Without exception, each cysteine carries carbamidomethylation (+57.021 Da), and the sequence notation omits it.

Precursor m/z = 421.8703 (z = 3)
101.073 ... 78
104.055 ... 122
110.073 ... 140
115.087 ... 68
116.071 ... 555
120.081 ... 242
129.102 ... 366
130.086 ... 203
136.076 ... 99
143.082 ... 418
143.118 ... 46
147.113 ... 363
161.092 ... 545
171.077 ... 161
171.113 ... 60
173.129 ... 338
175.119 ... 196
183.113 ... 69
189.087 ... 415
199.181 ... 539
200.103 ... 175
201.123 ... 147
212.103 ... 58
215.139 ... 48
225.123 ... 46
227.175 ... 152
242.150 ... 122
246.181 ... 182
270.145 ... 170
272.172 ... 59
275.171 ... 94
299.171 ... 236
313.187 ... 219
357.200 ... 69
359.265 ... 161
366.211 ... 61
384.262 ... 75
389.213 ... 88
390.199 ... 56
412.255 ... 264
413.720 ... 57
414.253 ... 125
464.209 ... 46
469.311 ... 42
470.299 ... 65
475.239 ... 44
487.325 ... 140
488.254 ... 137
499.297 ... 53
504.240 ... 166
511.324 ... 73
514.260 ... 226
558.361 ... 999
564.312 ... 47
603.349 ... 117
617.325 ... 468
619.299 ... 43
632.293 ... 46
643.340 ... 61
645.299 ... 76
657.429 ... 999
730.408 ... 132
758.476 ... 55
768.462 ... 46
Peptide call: RIEDMMNQAR
ID confidence: fairly confident
Elemental formula: C49H86N18O17S2
Monoisotopic mass: 1262.5860 Da
Backbone bonds with an ion: 4 of 9
Source protein: Huntingtin-interacting protein 1-related protein (HIP1R, O75146)
Location: 800-809
Organism: Homo sapiens
Observed mass: 1262.589 Da
Labelled peaks: 104.055 = Imm-M, 175.119 = y1, 488.254 = y4, 514.260 = b4, 619.299 = y5, 632.293 = parent^2, 645.299 = b5

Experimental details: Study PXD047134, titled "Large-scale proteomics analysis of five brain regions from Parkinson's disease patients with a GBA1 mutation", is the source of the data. Origin (species): Homo sapiens. Tissue lysed in 5% SDS, S-Trap digestion with trypsin, nanoUPLC C18 (T3 HSS) 150 min gradient, Q Exactive HFX, data-dependent acquisition Top20. Conditions of this sample: material: brain tissue; clinical group: idiopathic Parkinson's disease. Peptides were produced with trypsin as the protease. The data were collected using HCD fragmentation.